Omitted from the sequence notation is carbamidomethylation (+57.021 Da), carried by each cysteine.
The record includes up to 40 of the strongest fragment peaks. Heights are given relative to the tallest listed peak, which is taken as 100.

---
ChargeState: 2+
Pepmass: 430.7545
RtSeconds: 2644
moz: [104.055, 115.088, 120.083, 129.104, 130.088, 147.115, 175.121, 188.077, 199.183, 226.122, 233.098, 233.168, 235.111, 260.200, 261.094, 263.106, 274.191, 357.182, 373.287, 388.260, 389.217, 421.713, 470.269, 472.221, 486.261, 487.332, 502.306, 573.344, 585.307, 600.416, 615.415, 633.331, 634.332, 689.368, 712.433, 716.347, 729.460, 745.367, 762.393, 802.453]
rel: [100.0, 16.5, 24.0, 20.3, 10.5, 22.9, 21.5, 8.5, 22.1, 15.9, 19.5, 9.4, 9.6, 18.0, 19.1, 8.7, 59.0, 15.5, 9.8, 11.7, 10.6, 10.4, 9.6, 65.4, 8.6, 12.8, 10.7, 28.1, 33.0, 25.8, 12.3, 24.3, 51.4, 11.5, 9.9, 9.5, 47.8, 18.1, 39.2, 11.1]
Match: MEIVAGLK, probable, 95%
Chemical formula: C38H69N9O11S | Calculated mass: 859.4837 Da | Precursor error: +12.4 ppm | Intensity explained: 36% | Backbone bonds with an ion: 6 of 7 | Source protein: UDP-N-acetylmuramoyl-tripeptide--D-alanyl-D-alanine ligase (murF, A0AAW9K2V8) | Protein positions: 208-215 | Measured neutral mass: 859.494 Da | Residues whose order the peaks leave open: A5-G6
Assigned peaks: 147.115 is y1, 260.200 is y2, 388.260 is y4, 487.332 is y5, 600.416 is y6, 729.460 is y7, 261.094 is b2, 129.104 is y1-H2O, 130.088 is y1-NH3, 712.433 is y7-NH3, 233.098 is a2, 104.055 is imm. M

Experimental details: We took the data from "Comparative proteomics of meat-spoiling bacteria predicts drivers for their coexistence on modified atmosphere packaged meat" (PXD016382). Cleavage enzyme: trypsin. Setup: Q Exactive HF-X, HCD.